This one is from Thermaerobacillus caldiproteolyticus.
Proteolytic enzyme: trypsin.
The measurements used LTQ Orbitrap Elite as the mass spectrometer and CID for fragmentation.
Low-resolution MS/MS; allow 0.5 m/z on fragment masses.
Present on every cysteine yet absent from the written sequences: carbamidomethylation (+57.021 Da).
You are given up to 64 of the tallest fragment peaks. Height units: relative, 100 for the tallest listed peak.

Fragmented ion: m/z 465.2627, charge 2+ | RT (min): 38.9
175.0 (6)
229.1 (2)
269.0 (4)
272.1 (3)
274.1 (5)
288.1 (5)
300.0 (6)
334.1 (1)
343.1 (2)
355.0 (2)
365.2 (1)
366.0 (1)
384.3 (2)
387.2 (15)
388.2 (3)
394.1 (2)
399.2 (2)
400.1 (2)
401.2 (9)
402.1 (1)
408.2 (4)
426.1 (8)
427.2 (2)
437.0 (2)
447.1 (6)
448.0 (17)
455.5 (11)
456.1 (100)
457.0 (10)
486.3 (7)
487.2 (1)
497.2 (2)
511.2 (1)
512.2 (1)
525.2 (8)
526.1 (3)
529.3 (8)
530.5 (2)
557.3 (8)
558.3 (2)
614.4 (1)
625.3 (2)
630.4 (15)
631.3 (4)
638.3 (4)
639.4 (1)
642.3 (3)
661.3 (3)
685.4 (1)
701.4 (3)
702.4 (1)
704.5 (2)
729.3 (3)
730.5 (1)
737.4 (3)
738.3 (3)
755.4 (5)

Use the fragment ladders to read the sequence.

The precursor, m/z 465.2627 with charge state 2+, has neutral mass 928.511 Da.

y series | from C-terminus | start H2O + H+ (19.018):
y1 175.0: +156.0 = R
y2 288.1: +113.1 = L/I
y3 401.2: +113.1 = L/I
y4 529.3: +128.1 = K/Q
y5 630.4: +101.1 = T
y6 701.4: +71.0 = A
From: last y ion; to: whole peptide (MH+); difference: 228.1 = maybe D + L/I, or E + V, or M + P, or N + N; order not shown

b ladder as read from the N-terminus, with a proton (1.007) as the base:
b(n) 300.0: +299.0 = maybe L/I + W; order not shown
b(n) 642.3: +342.3 = maybe R + W; order not shown
b(n) 755.4: +113.1 = L/I
Spacing between the final b ion and MH+ minus water: 156.1 = R

Putting the steps together: [228.1]AT(K/Q)LLR. This is not a full sequence. Read L as L or I.

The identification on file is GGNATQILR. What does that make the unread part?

228.1 Da is GGN, whose residues add up to 228.086.
Its calculated mass is 928.509 Da, and the precursor gives 928.511.

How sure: almost certain
Matched peaks:
175.0 → y1 +R
288.1 → y2 +L
401.2 → y3 +I
529.3 → y4 +Q
630.4 → y5 +T
701.4 → y6 +A
408.2 → y7^2 +N
300.0 → b4
642.3 → b7 +TQI
755.4 → b8 +L
737.4 → b8-H2O
272.1 → a4
456.1 → p-H2O^2
402.1 → y3+i
530.5 → y4+i
631.3 → y5+i
702.4 → y6+i